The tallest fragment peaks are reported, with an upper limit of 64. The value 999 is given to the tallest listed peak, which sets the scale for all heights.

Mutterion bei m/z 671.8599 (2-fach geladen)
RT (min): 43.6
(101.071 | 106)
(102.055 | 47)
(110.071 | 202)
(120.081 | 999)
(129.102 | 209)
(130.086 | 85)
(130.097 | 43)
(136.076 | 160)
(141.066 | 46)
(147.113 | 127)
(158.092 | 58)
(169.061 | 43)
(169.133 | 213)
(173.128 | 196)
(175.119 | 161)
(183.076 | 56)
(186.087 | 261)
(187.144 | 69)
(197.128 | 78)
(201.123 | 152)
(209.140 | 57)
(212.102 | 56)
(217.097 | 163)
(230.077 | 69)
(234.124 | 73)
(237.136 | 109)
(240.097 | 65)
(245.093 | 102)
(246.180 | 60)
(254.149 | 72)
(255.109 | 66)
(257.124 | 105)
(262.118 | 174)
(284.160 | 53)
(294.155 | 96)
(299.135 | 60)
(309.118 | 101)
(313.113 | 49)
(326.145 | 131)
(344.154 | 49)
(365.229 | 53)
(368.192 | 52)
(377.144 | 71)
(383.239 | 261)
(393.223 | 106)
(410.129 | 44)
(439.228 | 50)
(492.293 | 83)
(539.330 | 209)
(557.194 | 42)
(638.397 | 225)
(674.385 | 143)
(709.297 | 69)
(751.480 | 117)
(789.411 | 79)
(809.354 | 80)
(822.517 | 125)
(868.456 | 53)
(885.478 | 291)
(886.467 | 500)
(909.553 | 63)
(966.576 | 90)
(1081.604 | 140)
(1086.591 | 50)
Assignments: y1 (147.113), y2 (246.180), y3 (383.239), y5 (539.330), y6 (638.397), y7 (751.480), y8 (822.517), y9 (909.553), y10 (966.576), y11 (1081.604), b2 (262.118), b3 (377.144), y1-H2O (129.102), y1-NH3 (130.086), y3-H2O (365.229), b2-NH3 (245.093), a2 (234.124), internal GVH (294.155), internal VGVH (393.223), imm. H (110.071), imm. F (120.081)
Top hit: FNDGSAIVGVHVK (0.99)
PTMs: none; Formula: C60H95N17O18; Precursor mass error: +0.9 ppm; Intensity explained: 45%; Cleavages seen: 10 of 12; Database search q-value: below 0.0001; Measured neutral mass: 1341.705 Da; Order taken from the database: F1-N2, G9-V10

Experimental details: Taxonomy: Drosophila melanogaster. Proteolysis: trypsin. Setup: Q Exactive, HCD.